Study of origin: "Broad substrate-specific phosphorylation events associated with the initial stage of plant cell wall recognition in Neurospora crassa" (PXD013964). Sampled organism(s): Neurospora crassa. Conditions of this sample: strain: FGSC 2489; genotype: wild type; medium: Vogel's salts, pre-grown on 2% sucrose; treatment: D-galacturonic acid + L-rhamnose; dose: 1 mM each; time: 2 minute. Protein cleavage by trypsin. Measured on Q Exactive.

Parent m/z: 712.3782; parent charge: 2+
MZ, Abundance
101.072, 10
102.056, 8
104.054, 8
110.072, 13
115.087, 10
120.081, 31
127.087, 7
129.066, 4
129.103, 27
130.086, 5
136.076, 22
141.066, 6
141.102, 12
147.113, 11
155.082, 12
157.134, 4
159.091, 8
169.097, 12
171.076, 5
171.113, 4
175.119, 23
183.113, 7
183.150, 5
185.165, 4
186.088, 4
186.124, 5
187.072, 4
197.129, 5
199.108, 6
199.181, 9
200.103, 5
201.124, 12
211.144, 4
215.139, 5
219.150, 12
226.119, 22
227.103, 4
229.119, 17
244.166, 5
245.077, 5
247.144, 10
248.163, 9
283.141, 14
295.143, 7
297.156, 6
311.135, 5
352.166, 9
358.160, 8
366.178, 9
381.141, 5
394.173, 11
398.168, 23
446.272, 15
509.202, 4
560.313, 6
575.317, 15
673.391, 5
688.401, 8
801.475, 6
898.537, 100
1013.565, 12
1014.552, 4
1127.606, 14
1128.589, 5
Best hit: AGPANDPLIEASLR - firm
Modifications: none
Mass error: -3.4 ppm
Share of listed intensity explained: 42%
Cleavages seen: 9 of 13
Species: Neurospora crassa
Measured neutral mass: 1422.742 Da
Annotation: y8+ (898.537), y1+ (175.119), PAND internal (398.168), b3+ (226.119), y5+ (575.317), y4+ (446.272), y10+ (1127.606), PAN internal (283.141), y9+ (1013.565), b5-NH3+ (394.173), a2+ (101.072), y6+ (688.401), imm(E) (102.056), b4+ (297.156), b6-NH3+ (509.202), b2+ (129.066)